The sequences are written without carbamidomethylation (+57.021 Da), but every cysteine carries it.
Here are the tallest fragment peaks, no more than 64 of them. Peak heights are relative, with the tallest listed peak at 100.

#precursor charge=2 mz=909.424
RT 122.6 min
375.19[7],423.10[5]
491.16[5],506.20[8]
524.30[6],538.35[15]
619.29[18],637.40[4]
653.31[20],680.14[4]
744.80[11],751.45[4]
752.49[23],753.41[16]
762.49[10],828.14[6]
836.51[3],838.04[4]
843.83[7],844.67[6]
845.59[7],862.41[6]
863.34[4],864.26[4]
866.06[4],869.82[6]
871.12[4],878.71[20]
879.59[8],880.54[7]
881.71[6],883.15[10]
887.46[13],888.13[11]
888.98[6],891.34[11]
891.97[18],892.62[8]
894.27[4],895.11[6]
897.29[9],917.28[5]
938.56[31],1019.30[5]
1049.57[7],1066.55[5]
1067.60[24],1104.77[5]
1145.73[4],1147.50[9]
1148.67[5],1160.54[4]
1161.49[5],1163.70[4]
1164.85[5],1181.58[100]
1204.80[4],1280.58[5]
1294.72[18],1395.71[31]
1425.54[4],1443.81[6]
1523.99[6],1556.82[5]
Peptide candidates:
1. MYQTINEWVDYIDK, probability 0.99
Molecular formula: C83H120N18O26S
Calculated monoisotopic mass: 1816.8342 Da
Share of listed intensity explained: 56%
Cleavages seen: 11 of 13
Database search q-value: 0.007
Protein: Uncharacterized protein YxiG (yxiG, P42299)
Location: 3-16
Residues the ladder does not order: M1-Y2, D13-K14
Assigned peaks:
- 375.19: y3
- 423.10: b3
- 506.20: b4-H2O
- 524.30: b4
- 538.35: y4
- 619.29: b5-H2O
- 637.40: b5
- 653.31: y5
- 751.45: b6
- 752.49: y6
- 762.49: y12^2+
- 862.41: b7-H2O
- 938.56: y7
- 1066.55: b8
- 1067.60: y8
- 1147.50: b9-H2O
- 1163.70: y9-H2O
- 1181.58: y9
- 1280.58: b10
- 1294.72: y10
- 1395.71: y11
- 1443.81: b11
- 1556.82: b12

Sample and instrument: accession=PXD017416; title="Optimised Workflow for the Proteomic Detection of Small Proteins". The sample was obtained from Bacillus subtilis subsp. subtilis str. 168. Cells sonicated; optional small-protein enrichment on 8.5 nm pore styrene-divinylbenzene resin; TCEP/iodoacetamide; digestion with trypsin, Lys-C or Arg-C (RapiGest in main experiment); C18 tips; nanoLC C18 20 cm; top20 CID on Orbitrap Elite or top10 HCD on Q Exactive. Sample conditions: strain: 168 trp+; material: cells; extract: Lys-C digest; method: LTQ Orbitrap Elite, CID. Digest: trypsin. Ions fragmented via CID. Expect fragment mass errors of up to 0.5 m/z.